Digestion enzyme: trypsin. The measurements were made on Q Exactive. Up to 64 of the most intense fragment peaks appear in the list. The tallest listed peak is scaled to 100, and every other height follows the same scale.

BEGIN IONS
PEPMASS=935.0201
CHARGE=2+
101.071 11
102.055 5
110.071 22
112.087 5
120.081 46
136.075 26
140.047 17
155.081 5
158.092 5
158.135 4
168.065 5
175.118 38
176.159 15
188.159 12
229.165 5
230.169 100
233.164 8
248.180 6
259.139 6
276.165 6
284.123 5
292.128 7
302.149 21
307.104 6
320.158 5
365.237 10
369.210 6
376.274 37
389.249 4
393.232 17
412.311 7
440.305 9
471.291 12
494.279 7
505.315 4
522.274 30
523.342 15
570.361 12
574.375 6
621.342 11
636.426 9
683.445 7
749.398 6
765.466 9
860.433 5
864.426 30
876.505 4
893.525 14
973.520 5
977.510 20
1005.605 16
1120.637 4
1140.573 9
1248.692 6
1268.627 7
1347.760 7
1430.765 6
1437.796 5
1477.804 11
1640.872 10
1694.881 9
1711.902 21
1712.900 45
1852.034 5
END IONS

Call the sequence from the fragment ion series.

With m/z 935.0201 and charge 2+, the precursor has a neutral mass of 1868.026 Da.

y-ion ladder, read starting at the C-terminus, from H2O plus a proton (19.018):
y1 175.118: +156.100 = R
y2 276.165: +101.047 = T
y3 389.249: +113.084 = L/I
y? 1005.605: +616.356 = residues not identified by this step
y? 1120.637: +115.032 = D
y? 1248.692: +128.055 = Q
y? 1347.760: +99.068 = V
Interval from the last y ion to the full peptide (MH+): 521.27 = a gap consistent with E + Y, after taking off the terminal +229.16

Here is the b series, read from the N-terminus and starting from a proton (1.007):
b1 393.232: +392.225 = Y with the terminal +229.16
b2 522.274: +129.042 = E
b3 621.342: +99.068 = V
b4 749.398: +128.056 = Q
b5 864.426: +115.028 = D
b6 977.510: +113.084 = L/I
b7 1140.573: +163.063 = Y
b8 1268.627: +128.054 = Q

b 1268.627 plus y 389.249 differs from the neutral mass plus two protons by 212.16 = a gap consistent with L/I + V

Together the steps give (tmt)-YEVQDLYQ<gap 212.16>LTR, with each open stretch written as its mass. I and L are not distinguished.

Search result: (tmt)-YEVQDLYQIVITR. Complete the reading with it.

Gap 212.16 -> IV (212.152)
The whole peptide comes to 1868.025 Da, against 1868.026 measured.

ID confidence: confident
Ions assigned:
m/z 230.17: intact tag
m/z 175.12: y1
m/z 522.27: b2
m/z 864.43: b5
m/z 136.08: immonium Y
m/z 977.51: b6
m/z 393.23: b1
m/z 1005.61: y8
m/z 471.29: y4-NH3
m/z 101.07: immonium Q
m/z 621.34: b3
m/z 365.24: y6²⁺
m/z 1140.57: b7
m/z 494.28: a2
m/z 1347.76: y11
m/z 1268.63: b8
m/z 1248.69: y10
m/z 259.14: y2-NH3
m/z 276.17: y2
m/z 749.40: b4
m/z 112.09: immonium R-NH3
m/z 102.06: immonium E
m/z 158.09: y1-NH3
m/z 1120.64: y9
m/z 389.25: y3